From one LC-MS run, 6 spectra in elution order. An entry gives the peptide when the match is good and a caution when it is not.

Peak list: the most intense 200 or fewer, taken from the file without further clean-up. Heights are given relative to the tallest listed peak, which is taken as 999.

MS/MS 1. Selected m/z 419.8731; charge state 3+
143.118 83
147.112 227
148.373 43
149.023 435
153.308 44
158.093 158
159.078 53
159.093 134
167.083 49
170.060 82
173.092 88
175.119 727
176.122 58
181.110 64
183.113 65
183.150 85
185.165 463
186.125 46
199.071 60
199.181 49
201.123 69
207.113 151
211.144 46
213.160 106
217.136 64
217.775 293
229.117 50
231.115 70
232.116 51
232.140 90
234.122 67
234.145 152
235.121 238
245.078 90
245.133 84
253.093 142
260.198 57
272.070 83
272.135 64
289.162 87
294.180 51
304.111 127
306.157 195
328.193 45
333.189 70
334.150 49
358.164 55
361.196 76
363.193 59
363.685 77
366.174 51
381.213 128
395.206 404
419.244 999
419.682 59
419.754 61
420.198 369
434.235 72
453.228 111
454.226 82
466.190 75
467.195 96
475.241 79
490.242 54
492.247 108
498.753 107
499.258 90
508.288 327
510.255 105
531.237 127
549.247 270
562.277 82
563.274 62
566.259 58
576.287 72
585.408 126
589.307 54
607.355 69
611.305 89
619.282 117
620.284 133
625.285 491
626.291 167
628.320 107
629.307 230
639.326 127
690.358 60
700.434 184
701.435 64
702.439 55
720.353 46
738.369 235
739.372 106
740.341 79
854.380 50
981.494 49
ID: PHAPSEMLYGR (99%)
Intensity explained: 22% | Observed mass: 1256.597 Da
Annotation:
y1-NH3 158.093
y1 175.119
y1 13C 176.122
y2 232.140
b2 235.121
b3 306.157
y3 395.206
b5 490.242
y4 508.288
b6 619.282
precursor++ 629.307
y5 639.326

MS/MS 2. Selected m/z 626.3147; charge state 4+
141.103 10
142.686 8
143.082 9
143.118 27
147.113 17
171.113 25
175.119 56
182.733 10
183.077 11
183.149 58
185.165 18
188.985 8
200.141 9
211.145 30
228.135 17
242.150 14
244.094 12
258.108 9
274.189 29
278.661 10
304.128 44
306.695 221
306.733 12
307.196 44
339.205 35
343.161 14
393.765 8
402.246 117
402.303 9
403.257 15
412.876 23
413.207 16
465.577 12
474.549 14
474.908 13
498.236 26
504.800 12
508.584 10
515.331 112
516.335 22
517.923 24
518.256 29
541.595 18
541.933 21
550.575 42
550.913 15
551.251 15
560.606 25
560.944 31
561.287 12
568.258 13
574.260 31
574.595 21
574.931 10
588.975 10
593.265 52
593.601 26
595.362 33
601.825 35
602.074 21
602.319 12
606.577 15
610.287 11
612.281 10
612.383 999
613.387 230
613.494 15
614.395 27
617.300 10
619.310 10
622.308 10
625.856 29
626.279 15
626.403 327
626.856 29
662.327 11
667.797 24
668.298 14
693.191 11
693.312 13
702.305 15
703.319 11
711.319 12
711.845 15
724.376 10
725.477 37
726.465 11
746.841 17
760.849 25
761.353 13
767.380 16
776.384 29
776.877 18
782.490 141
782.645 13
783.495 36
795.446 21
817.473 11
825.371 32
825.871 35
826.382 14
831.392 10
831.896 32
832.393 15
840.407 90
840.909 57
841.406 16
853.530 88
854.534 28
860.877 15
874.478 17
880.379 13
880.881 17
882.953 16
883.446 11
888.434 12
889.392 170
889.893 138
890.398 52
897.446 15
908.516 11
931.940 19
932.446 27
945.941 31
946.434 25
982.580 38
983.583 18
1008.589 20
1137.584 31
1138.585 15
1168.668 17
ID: RGWRPNS(+79.97)REDSVEAGLPLQVR (85%); alternatively something else (15%)
Intensity explained: 73% | Observed mass: 2501.230 Da
Annotation:
internal GL-CO 143.118
internal GL 171.113
y1 175.119
internal LP-CO 183.149
internal QV-CO 200.141
internal LP 211.145
internal QV 228.135
internal LQ 242.150
internal EAG 258.108
y2 274.189
b4++ 278.661
y5++ 306.695
y5++ 13C 307.196
internal PLQ 339.205
y3 402.246
b11+++ 474.549
y4 515.331
y4 13C 516.335
b13+++ 550.575
b13+++ 13C 550.913
b13+++ 13C2 551.251
b9-H3PO4++ 561.287
b14+++ 574.260
b14+++ 13C 574.595
b14+++ 13C2 574.931
b15+++ 593.265
b15+++ 13C 593.601
y5-NH3 595.362
precursor-H3PO4++++ 601.825
precursor-H3PO4++++ 13C 602.074
precursor-H3PO4++++ 13C2 602.319
b9++ 610.287
y5 612.383
y5 13C 613.387
y5 13C2 614.395
y16+++ 617.300
b11-H3PO4++ 662.327
b10++ 667.797
b10++ 13C 668.298
b11-H2O++ 702.305
b11++ 711.319
b12-H3PO4++ 711.845
y6 725.477
b12++ 760.849
b12++ 13C 761.353
b13-H3PO4++ 776.384
y7 782.490
y7 13C 783.495
b13++ 825.371
b13++ 13C 825.871
b15-H3PO4++ 840.407
b15-H3PO4++ 13C 840.909
b15-H3PO4++ 13C2 841.406
y8 853.530
y8 13C 854.534
b14++ 860.877
b15-H2O++ 880.379
b15-NH3++ 880.881
b15++ 889.392
b15++ 13C 889.893
b15++ 13C2 890.398
b16++ 945.941
y9 982.580
y9 13C 983.583
y11 1168.668

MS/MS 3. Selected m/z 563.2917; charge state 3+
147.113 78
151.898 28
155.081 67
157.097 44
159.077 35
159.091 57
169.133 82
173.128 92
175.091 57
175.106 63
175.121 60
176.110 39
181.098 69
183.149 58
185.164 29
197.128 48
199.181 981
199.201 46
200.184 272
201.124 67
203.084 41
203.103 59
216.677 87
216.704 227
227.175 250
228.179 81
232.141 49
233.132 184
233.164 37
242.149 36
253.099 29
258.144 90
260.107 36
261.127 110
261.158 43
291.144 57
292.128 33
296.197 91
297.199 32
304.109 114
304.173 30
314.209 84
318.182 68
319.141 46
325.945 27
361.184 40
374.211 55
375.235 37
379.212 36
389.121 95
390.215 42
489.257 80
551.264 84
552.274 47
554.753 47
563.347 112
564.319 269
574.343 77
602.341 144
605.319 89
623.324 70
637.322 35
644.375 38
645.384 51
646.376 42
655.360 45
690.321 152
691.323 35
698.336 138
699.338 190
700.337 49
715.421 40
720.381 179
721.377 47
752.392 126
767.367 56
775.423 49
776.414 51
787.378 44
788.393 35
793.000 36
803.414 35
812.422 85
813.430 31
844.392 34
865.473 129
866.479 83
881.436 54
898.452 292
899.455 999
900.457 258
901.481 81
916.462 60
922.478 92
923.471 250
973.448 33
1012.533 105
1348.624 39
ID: (+57.02)-RFQLLEGPPETMGR (30%); alternatively something else (70%)
Observed mass: 1686.853 Da
Annotation:
y1 175.121
y2 232.141
b3 489.257
a4 574.343
b4 602.341
y6 690.321
y6 13C 691.323
b5 715.421
y7 787.378
y8 844.392
b7 901.481
y9 973.448

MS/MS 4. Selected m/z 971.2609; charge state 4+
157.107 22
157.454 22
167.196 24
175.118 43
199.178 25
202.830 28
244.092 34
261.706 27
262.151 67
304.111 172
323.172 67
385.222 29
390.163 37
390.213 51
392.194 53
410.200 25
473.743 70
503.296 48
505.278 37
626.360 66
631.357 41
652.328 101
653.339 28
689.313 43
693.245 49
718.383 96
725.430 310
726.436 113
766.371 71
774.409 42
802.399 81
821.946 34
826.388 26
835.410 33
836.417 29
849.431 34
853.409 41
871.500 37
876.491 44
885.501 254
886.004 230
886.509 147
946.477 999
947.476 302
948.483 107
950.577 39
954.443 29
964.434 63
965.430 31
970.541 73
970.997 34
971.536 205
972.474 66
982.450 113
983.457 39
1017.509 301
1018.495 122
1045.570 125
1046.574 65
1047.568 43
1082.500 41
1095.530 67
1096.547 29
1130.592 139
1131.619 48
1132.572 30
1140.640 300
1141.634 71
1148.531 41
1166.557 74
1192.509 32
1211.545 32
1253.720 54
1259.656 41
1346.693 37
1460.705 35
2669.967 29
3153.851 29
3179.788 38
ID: RVEIQVPKPAEGPASPIPPQSLENSELAPMSQLQSR as its M+1 isotope (98%)
Intensity explained: 58% | Observed mass: 3881.014 Da (M+1 peak)
Annotation:
y1-H2O 157.107
y1 175.118
internal EN 244.092
y2 262.151
internal PPQ 323.172
b3 385.222
y3 390.213
internal PPQS 410.200
y8++ 473.743
y4 503.296
b5 626.360
y5 631.357
internal PPQSLE 652.328
y6 718.383
b6 725.430
b6 13C 726.436
y7 849.431
b17-H2O++ 876.491
b17++ 885.501
b17++ 13C 886.004
b17++ 13C2 886.509
y8 946.477
y8 13C 947.476
y8 13C2 948.483
b8 950.577
y9 1017.509
y10 1130.592
y11 1259.656
y12 1346.693
y13 1460.705

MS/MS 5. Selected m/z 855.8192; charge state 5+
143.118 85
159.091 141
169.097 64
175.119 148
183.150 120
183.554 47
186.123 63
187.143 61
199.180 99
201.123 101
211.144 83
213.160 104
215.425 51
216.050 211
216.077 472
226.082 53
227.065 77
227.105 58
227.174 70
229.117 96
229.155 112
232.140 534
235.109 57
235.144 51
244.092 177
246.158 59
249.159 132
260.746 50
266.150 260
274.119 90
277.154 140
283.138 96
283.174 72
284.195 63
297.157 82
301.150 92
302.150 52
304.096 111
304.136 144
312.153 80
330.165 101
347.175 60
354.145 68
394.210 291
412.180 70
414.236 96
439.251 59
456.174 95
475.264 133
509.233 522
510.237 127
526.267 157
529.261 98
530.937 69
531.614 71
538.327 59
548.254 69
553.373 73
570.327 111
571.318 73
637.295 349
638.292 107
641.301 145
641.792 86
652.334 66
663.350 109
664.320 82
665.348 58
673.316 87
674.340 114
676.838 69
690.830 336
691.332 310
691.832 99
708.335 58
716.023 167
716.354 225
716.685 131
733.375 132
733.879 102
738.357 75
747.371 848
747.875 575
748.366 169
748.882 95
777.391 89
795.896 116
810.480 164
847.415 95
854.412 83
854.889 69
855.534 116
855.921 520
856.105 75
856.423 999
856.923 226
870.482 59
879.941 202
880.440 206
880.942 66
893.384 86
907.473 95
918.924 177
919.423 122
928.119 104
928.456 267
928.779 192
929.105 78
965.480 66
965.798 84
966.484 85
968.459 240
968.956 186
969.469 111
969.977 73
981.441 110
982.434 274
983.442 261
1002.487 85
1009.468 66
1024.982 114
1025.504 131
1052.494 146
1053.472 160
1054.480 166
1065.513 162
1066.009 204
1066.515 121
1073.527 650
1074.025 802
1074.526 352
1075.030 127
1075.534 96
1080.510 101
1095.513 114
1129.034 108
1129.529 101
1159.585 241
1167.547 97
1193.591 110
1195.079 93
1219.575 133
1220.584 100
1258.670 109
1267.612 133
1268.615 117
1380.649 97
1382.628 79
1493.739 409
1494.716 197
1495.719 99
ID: DGKLN(+0.98)GSEVGHWVLPPAQDQPLVEANHLLHESDTDKDGR (90%)
Intensity explained: 50% | Observed mass: 4274.060 Da
Annotation:
y4+++ 159.091
y1 175.119
y2 232.140
internal PPA 266.150
b3-H2O 283.138
internal PAQ 297.157
b3 301.150
internal PPAQ 394.210
internal PAQD 412.180
b4 414.236
internal PLVE 439.251
y4 475.264
internal PPAQD 509.233
internal PPAQD 13C 510.237
b5 529.261
b15+++ 530.937
b11++ 548.254
internal PPAQDQ 637.295
internal PPAQDQ 13C 638.292
b12++ 641.301
b7 673.316
b13++ 690.830
b13++ 13C 691.332
b13++ 13C2 691.832
y19+++ 716.023
y19+++ 13C 716.354
y19+++ 13C2 716.685
b14-H2O++ 738.357
b14++ 747.371
b14++ 13C 747.875
b15++ 795.896
b17++ 879.941
b17++ 13C 880.440
b17++ 13C2 880.942
y8 893.384
y16++ 918.924
y16++ 13C 919.423
y25+++ 928.119
y25+++ 13C 928.456
y26+++ 965.798
y17++ 968.459
y17++ 13C 968.956
b20++ 1065.513
b20++ 13C 1066.009
b20++ 13C2 1066.515
y19++ 1073.527
y19++ 13C 1074.025
y19++ 13C2 1074.526
y19++ 13C3 1075.030
b11 1095.513
y20-NH3++ 1129.034
y20-NH3++ 13C 1129.529
y21++ 1195.079
b35+++ 1267.612
b13 1380.649
b14 1493.739

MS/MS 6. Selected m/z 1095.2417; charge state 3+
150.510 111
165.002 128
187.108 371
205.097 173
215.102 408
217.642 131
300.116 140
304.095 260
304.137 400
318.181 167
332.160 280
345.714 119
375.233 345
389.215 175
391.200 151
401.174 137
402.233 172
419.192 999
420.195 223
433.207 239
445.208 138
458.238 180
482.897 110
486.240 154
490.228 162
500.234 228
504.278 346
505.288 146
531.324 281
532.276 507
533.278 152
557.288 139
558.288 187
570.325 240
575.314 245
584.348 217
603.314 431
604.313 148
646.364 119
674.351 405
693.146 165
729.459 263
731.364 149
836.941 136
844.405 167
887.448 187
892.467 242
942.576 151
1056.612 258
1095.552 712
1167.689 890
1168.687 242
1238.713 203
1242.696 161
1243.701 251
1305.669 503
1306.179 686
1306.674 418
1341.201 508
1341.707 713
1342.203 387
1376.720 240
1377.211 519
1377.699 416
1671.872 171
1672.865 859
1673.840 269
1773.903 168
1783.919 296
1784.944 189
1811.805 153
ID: DVFGLAAGSDQLNVISC(+57.02)QGLAPQGRP(+15.99)GISLVK (35%); alternatively something else (65%)
Observed mass: 3282.703 Da
Annotation:
a2 187.108
internal FG 205.097
b2 215.102
internal FGL 318.181
internal FGLA 389.215
a4 391.200
b4-H2O 401.174
b4 419.192
b4 13C 420.195
a5 504.278
b5 532.276
b5 13C 533.278
a6 575.314
y11++ 584.348
b6 603.314
b6 13C 604.313
b7 674.351
y7 729.459
b8 731.364
y17++ 892.467
y9 942.576
y11 1167.689
y11 13C 1168.687
y12 1238.713
y25++ 1305.669
y25++ 13C 1306.179
y25++ 13C2 1306.674
y26++ 1341.201
y26++ 13C 1341.707
y26++ 13C2 1342.203
y27++ 1376.720
y27++ 13C 1377.211
y17 1783.919

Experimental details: Sample source (organism): Bos taurus. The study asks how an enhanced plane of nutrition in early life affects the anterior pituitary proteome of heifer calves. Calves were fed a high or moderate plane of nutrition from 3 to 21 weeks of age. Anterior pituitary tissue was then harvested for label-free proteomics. Sample conditions: material: anterior pituitary; treatment: high plane of nutrition; time: 21 weeks of age. Proteolysis: trypsin. Acquisition: HCD on Q Exactive HF.